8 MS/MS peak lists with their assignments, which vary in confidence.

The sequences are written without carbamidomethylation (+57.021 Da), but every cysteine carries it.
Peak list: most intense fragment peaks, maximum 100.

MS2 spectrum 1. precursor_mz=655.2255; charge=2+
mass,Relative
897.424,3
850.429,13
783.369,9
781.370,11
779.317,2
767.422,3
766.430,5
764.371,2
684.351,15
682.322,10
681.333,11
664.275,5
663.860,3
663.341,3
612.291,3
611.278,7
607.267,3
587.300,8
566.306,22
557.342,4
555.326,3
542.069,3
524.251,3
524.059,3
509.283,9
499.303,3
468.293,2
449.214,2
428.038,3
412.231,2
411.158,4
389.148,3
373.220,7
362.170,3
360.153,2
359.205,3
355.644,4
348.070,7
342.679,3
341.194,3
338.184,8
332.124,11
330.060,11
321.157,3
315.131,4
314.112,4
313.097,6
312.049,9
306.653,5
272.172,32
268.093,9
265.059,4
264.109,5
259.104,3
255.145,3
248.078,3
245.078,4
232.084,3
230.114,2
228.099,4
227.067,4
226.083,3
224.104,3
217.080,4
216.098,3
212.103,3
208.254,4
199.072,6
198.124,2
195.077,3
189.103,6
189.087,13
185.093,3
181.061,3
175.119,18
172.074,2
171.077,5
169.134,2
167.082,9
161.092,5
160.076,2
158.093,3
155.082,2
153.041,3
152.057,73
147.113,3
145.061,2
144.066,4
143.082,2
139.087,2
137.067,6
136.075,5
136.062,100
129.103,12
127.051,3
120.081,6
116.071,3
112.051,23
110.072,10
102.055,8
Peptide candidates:
- DTS(+79.97)FDGPAS(+79.97)PR	strong
- DT(+79.97)SFDGPAS(+79.97)PR	very weak
The fragments leave the site open.
Theoretical neutral mass: 1308.4425 Da
Error: -4.6 ppm
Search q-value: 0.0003
Species: Neurospora crassa
Fragment annotation for the leading candidate: y1 (175.119), y2 (272.172), y5 (607.267), y6 (664.275), y7 (779.317), b2 (217.080), y1-NH3 (158.093), y2-NH3 (255.145), y3-H3PO4 (341.194), y4-H3PO4 (412.231), y5-H3PO4 (509.283), y6-H3PO4 (566.306), y7-H3PO4 (681.333), b2-H2O (199.072), a2 (189.087), Imm-F (120.081)

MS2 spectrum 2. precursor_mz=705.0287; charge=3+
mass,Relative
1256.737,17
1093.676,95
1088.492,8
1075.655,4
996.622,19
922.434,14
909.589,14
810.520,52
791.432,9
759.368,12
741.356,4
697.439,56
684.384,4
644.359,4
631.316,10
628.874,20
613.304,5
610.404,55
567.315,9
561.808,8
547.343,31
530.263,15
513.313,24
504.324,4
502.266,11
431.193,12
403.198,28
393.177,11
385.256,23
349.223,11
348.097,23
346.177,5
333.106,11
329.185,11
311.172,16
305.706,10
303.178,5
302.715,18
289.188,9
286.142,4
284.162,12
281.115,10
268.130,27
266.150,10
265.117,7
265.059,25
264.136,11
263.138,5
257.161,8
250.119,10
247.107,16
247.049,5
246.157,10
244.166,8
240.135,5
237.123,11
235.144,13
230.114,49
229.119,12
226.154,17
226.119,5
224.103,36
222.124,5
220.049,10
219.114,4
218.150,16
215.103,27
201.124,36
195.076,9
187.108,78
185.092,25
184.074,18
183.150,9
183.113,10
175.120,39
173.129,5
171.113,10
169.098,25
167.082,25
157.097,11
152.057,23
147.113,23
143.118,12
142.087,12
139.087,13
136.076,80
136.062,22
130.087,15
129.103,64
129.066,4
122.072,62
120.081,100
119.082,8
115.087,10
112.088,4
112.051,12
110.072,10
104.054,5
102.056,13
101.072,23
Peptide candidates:
- S(+79.97)PTYVTQYPSVLSPKPLR	strong
- SPT(+79.97)YVTQYPSVLSPKPLR	very weak
The fragments leave the site open.
Theoretical neutral mass: 2112.0657 Da
Error: -0.7 ppm
Species: Neurospora crassa
Fragment annotation for the leading candidate: y1 (175.120), y3 (385.256), y5 (610.404), y5^2 (305.706), y6 (697.439), y6^2 (349.223), y7 (810.520), y8 (909.589), y9 (996.622), y10 (1093.676), y10^2 (547.343), y11 (1256.737), y11^2 (628.874), b2 (265.059), y10-H2O (1075.655), y12-NH3^2 (684.384), b2-H3PO4 (167.082), b2-H2O (247.049), b3-H3PO4 (268.130), b3-H2O (348.097), b4-H3PO4 (431.193), b5-H3PO4 (530.263), b6-H3PO4 (631.316), b7-H3PO4 (759.368), b8-H3PO4 (922.434), PSV-H2O internal (266.150), PSV internal (284.162), VTQ-H2O internal (311.172), VTQ internal (329.185), TQY internal (393.177), Imm-Q (101.072), Imm-R-NH3 (112.088), Imm-Y (136.076)

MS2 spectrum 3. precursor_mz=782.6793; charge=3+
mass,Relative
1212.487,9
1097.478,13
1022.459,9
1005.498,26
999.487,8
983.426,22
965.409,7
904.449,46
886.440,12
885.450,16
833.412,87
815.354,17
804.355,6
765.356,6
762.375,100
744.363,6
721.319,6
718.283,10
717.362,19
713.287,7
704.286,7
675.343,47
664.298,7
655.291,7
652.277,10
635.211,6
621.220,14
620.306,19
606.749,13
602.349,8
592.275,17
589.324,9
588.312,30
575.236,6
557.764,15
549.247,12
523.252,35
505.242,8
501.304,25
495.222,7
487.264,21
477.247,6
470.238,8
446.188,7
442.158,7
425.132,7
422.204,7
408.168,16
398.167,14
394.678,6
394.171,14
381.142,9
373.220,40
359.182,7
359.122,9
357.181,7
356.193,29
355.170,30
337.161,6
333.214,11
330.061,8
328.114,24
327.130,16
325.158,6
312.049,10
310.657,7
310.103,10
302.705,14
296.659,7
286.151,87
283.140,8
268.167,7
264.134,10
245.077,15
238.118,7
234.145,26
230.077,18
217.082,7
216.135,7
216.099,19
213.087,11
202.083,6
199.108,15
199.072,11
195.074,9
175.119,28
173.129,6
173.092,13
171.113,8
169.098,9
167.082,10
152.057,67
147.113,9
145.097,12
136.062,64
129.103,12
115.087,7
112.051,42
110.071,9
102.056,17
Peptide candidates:
- TPTGPS(+79.97)PPPANDETAASSTNPTR	strong
Theoretical neutral mass: 2345.0173 Da
Error: -0.5 ppm
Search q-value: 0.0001
Species: Neurospora crassa
Fragment annotation: y1 (175.119), y3 (373.220), y4 (487.264), y5 (588.312), y6 (675.343), y7 (762.375), y8 (833.412), y9 (904.449), y10 (1005.498), b2 (199.108), b4 (357.181), b7 (718.283), b10 (983.426), b11 (1097.478), b12 (1212.487), y3-NH3 (356.193), y4-NH3 (470.238), y7-H2O (744.363), y9-H2O (886.440), b6-H3PO4 (523.252), b7-H3PO4 (620.306), b8-H3PO4 (717.362), b10-H3PO4 (885.450), b10-H2O (965.409), b11-H3PO4 (999.487), a2 (171.113), TA-CO internal (145.097), PA internal (169.098), TA internal (173.092), ND-CO internal (202.083), TN internal (216.099), DE-CO internal (217.082), ND internal (230.077), DE internal (245.077), PAN internal (283.140), NDE internal (359.122), PAND internal (398.167), PPPAN internal (477.247), PPAND internal (495.222), PPPAND internal (592.275), Imm-E (102.056)

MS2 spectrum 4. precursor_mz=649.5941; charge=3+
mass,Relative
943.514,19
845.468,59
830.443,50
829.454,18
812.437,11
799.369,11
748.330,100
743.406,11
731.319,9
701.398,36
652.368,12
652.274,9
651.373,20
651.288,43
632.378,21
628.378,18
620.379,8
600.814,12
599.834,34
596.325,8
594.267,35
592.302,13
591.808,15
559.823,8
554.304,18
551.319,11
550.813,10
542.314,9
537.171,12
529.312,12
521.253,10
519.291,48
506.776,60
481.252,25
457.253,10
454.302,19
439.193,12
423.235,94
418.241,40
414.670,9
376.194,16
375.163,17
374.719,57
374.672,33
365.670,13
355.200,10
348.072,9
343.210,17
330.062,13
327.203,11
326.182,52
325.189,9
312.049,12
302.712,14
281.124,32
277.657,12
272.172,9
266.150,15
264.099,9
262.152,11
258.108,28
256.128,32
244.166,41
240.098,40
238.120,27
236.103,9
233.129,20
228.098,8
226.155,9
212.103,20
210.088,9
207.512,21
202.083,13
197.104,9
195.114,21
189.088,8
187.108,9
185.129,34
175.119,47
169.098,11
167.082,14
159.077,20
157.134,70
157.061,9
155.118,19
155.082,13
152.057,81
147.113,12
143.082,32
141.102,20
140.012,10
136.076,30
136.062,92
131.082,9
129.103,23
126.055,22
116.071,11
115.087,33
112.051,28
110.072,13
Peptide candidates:
- SAS(+79.97)PNPYGGSSNPGSMNSR	strong
Theoretical neutral mass: 1945.7626 Da
Error: -1.1 ppm
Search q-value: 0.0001
Species: Neurospora crassa
Fragment annotation: y1 (175.119), y2 (262.152), y3 (376.194), y5 (594.267), y6 (651.288), y7^2 (374.672), b2 (159.077), b5 (537.171), y7-NH3 (731.319), y7-H2O^2 (365.670), b3-H3PO4 (228.098), b5-H3PO4 (439.193), a2 (131.082), Imm-Y (136.076)

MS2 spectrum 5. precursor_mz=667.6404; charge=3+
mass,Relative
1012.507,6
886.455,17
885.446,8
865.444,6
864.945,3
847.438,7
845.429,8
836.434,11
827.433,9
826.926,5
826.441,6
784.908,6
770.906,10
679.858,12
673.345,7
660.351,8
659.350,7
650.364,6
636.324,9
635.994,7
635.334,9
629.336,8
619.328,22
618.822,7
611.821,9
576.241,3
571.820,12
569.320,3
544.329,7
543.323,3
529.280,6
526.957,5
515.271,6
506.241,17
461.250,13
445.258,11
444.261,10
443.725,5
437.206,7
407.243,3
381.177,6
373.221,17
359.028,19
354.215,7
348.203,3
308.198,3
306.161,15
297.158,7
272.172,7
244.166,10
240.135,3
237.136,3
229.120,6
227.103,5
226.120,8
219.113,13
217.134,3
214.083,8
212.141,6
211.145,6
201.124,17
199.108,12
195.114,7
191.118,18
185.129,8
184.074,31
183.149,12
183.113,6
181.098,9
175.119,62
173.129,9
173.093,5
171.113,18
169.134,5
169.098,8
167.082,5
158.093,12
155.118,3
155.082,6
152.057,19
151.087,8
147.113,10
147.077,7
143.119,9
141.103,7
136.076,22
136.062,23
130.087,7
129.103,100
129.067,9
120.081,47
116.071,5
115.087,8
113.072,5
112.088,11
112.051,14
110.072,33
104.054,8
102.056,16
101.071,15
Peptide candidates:
- SSGMS(+79.97)LTDIISRPDGTQR	strong
Theoretical neutral mass: 1999.9034 Da
Error: -2.0 ppm
Species: Neurospora crassa
Fragment annotation: y1 (175.119), y4 (461.250), y9^2 (515.271), y10^2 (571.820), y11^2 (629.336), y12^2 (679.858), y1-NH3 (158.093), y9-NH3 (1012.507), y14-H3PO4^2 (770.906), y15-H3PO4^2 (836.434), y16-H3PO4^2 (864.945), b3-H2O (214.083), a2 (147.077), Imm-Q (101.071), Imm-M (104.054), Imm-R-NH3 (112.088), y16-H3PO4^2 iso1 (865.444)

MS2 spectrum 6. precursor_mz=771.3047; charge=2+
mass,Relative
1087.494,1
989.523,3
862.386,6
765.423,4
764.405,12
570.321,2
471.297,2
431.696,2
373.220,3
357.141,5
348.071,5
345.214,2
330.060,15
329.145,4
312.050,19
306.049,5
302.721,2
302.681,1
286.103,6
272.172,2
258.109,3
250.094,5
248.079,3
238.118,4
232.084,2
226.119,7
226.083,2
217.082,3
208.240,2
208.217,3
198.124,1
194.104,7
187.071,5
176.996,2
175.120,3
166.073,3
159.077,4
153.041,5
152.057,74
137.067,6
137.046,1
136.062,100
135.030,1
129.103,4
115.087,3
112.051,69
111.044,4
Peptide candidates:
- SES(+79.97)APQPPQS(+79.97)PTR	moderate
- S(+79.97)ESAPQPPQS(+79.97)PTR	very weak
The fragments leave the site open.
Species: Neurospora crassa
Fragment annotation for the leading candidate: y1 (175.120), y3 (373.220), y7 (862.386), y7^2 (431.696), y9 (1087.494), b2 (217.082), y7-H3PO4 (764.405), y9-H3PO4 (989.523), b3-H3PO4 (286.103), b4-H3PO4 (357.141)

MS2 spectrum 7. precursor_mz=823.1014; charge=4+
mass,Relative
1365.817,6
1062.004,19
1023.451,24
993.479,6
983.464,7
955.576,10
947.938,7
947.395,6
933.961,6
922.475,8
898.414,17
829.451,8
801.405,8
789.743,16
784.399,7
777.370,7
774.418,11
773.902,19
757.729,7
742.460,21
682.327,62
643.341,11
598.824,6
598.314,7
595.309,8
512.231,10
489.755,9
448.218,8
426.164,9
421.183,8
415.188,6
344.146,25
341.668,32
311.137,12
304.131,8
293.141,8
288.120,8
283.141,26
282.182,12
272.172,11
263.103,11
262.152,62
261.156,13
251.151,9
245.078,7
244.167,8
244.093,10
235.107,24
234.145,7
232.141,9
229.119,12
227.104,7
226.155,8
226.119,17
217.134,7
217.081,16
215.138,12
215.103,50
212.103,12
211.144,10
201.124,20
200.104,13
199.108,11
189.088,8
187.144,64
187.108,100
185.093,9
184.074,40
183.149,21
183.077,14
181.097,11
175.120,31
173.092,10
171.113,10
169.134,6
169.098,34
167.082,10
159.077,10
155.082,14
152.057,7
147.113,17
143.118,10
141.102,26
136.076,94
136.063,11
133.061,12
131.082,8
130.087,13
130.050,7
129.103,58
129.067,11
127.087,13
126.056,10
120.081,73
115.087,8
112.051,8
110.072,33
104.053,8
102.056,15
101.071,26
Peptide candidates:
- DVEAQDFDES(+79.97)ELDDLHLSKPEDPHADSR	moderate
- DVEAQDFDESELDDLHLS(+79.97)KPEDPHADSR	very weak
The fragments leave the site open.
Species: Neurospora crassa
Fragment annotation for the leading candidate: y1 (175.120), y2 (262.152), y4 (448.218), y5^2 (293.141), y6 (682.327), y6^2 (341.668), y9 (1023.451), y9^2 (512.231), y14^2 (801.405), b2 (215.103), b3 (344.146), b4 (415.188), a2 (187.108), DPHA internal (421.183), Imm-Q (101.071), Imm-E (102.056), Imm-H (110.072), Imm-F (120.081)

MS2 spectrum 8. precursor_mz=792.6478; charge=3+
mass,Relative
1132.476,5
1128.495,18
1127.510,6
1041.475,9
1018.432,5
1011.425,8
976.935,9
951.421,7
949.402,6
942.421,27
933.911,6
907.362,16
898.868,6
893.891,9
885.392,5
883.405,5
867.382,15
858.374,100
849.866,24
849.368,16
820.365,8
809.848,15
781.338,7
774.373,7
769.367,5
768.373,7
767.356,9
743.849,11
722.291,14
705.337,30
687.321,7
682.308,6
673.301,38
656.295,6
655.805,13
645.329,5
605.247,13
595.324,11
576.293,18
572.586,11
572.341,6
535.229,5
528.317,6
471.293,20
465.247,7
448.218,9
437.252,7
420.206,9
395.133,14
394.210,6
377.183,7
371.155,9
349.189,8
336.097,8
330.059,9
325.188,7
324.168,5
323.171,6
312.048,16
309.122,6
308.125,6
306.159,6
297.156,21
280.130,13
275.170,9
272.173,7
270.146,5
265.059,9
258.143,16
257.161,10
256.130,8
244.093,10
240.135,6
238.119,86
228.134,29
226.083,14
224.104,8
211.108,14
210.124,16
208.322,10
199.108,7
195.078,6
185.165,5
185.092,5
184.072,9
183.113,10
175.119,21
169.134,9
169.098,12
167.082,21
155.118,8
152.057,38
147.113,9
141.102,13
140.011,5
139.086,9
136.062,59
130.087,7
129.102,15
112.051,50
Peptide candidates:
- LNS(+79.97)PAPGTDGRNS(+79.97)EDEGVNMR	very strong
Theoretical neutral mass: 2374.9250 Da
Error: -1.5 ppm
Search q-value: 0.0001
Species: Neurospora crassa
Fragment annotation: y1 (175.119), y2 (306.159), y3 (420.206), y5 (576.293), y6 (705.337), y7 (820.365), y8 (949.402), y12^2 (722.291), y16^2 (907.362), b2 (228.134), b3 (395.133), y6-H2O (687.321), y9-H3PO4 (1018.432), y10-H3PO4 (1132.476), y12-H3PO4^2 (673.301), y14-H3PO4^2 (781.338), y15-H3PO4^2 (809.848), y16-H3PO4^2 (858.374), y17-H3PO4^2 (893.891), y18-H3PO4^2 (942.421), b2-H2O (210.124), b2-NH3 (211.108), b3-H3PO4 (297.156), b4-H3PO4 (394.210), b5-H3PO4 (465.247), b11-H2O (1128.495), PGT-H2O internal (238.119), PGT internal (256.130), PAPG internal (323.171), S(+79.97)PA internal (336.097), PGTD internal (371.155)

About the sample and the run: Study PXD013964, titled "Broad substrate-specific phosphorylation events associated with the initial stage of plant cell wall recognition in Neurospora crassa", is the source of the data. Species of origin: Neurospora crassa. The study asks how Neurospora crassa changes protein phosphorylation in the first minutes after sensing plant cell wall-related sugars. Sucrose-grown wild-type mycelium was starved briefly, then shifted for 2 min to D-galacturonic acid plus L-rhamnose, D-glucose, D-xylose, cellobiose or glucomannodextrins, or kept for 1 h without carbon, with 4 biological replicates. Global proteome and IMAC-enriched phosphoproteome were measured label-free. The proteins were cleaved with trypsin. Instrument used: Q Exactive.